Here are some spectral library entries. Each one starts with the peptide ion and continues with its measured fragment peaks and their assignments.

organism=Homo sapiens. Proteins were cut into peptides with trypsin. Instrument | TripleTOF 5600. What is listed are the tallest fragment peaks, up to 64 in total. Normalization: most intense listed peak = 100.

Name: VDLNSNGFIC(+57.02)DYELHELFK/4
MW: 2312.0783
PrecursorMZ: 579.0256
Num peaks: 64
86.095 64 imm(L/I)
120.079 85 imm(F)
130.081 14
185.056 23
187.105 23 a2
201.115 31
201.129 27
215.099 34 b2
229.116 19
241.095 14
257.091 16
267.105 21
274.117 16
276.064 37 int C(+57.02)D
284.108 14
293.118 16
294.186 25 y2
361.154 16
380.185 21
385.185 16
389.148 18 int IC(+57.02)D
397.208 13
407.268 16 y3
439.125 23 int C(+57.02)DY
475.197 13
509.247 13
536.306 36 y4
568.196 19
588.284 16 y9-H2O²⁺
597.285 37 y9²⁺
605.318 13
613.365 18
668.294 18 y10-H2O²⁺
668.794 19 y10-NH3²⁺
673.367 68 y5
677.303 100 y10²⁺
677.327 66
683.279 16
683.323 21
693.835 13
700.312 14 b7
700.341 29 y17³⁺
701.297 14
733.854 58 y11²⁺
786.434 39
813.369 21
818.304 14
830.366 35 b8-NH3
836.389 16
847.395 17 b8
875.909 20
897.457 13
915.474 36
926.443 16
927.946 13
931.409 16
947.400 19
1060.428 44
1078.514 31
1078.568 39 y8
1193.590 36 y9
1194.577 16
1353.604 52 y10
1353.641 16
Conf.: almost certain

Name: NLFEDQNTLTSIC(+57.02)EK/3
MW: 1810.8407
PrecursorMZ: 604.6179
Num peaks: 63
86.096 34 imm(L/I)
120.084 30 imm(F)
129.106 11
136.076 35
159.090 11
183.109 18
185.165 12
200.140 93 a2
201.124 13 int SI
228.133 42 b2
240.134 11
249.124 11 int FE-CO
249.157 53
258.150 20 y2-H2O
276.154 11 y2
277.115 18 int FE
277.156 36
290.073 22
328.174 16
341.156 13
357.195 11 b3-H2O
358.165 13
375.196 22 b3
390.234 28
418.182 15 y3-H2O
420.216 32
436.186 100 y3
458.240 11
459.184 11 int DQNT
491.242 19
520.203 18 int FEDQ
549.263 27 y4
552.200 13
634.341 14
636.288 27
636.306 35 y5
636.343 14
719.327 23 y12²⁺
719.351 31 y6-H2O
719.379 12
730.316 12 b6-NH3
737.327 43
737.351 82 y6
737.372 56
747.299 11
783.874 13 y13-H2O²⁺
818.403 30
818.441 38
832.413 11 y7-H2O
850.407 24
850.434 31 y7
850.461 22
900.399 21
931.424 12
931.492 45
931.522 42
931.547 16
951.490 22 y8
962.396 14
962.430 12 b8
1047.488 16
1065.509 12 y9
1094.580 18
Conf.: almost certain

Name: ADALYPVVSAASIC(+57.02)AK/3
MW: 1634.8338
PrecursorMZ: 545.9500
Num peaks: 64
86.097 22 imm(L/I)
110.072 14
120.081 26
159.076 14 a2
173.126 48
201.120 51 y2-NH3
215.138 15
242.155 15
244.164 22
258.104 37 b3
261.129 15
272.163 32
284.116 14
300.158 12
302.128 12
355.170 12
393.184 12
400.234 15
436.231 14
437.248 12
459.236 12
471.263 14
539.317 14
551.818 17
567.315 16
578.297 23 y5
603.323 14
609.320 100
633.331 14 y12²⁺
649.328 62 y6
668.336 19
672.418 29
682.847 14
718.360 37
718.390 29
718.874 22
720.356 25 y7
730.382 22 b7
732.356 33
749.396 14
770.377 14
777.404 22
807.387 66 y8
850.448 34
856.541 14
884.468 23
887.495 14
890.506 15
906.461 25 y9
914.393 12
920.450 48
921.501 12
974.455 25
1005.528 11 y10
1089.508 7
1102.575 20 y11
1120.567 7
1121.585 11
1122.569 7
1138.558 7
1199.572 7
1217.613 7
1218.650 7
1306.564 7
Conf.: almost certain